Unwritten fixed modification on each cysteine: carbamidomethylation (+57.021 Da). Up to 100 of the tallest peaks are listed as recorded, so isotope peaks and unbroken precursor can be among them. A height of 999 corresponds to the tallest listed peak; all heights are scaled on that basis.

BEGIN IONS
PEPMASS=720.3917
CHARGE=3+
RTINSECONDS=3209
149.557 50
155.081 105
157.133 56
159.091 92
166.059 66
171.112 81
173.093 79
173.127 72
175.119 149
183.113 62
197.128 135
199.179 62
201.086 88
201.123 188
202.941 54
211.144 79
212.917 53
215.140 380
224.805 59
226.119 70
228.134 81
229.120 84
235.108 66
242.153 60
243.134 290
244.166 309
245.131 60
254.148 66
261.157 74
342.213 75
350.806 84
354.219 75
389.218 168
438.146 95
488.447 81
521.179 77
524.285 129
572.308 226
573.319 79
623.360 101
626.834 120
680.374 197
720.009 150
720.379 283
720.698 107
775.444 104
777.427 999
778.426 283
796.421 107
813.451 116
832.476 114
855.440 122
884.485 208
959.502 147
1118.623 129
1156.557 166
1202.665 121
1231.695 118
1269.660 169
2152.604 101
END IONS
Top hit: IESFTVNHLDLLPGVYVSR
Estimated confidence: very high
Alternatives: none
Molecular formula: C99H155N25O29
Precursor mass error: +5.1 ppm
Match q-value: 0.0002
Protein match: S-ribosylhomocysteine lyase (luxS, B0MJ67)
Position in protein: 9-27
Fragment ions:
  155.08 internal PG
  175.12 y1
  183.11 internal TV-H2O
  201.12 internal TV
  211.14 internal LP
  215.14 a2
  229.12 internal LD
  235.11 internal SF
  243.13 b2
  254.15 internal PGV
  389.22 y7++
  524.29 y4
  623.36 y5
  680.37 y6
  777.43 y7
  778.43 y7 isotope
  1118.62 y10
  1156.56 b10
  1231.70 y11
  1269.66 b11

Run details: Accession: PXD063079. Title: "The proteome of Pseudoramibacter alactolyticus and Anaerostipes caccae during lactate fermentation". The study's record names Anaerostipes caccae and Pseudoramibacter alactolyticus. The sample: material: cells; time: mid-exponential phase. The protease used was trypsin. Tandem mass spectra were obtained on Q Exactive by means of HCD fragmentation.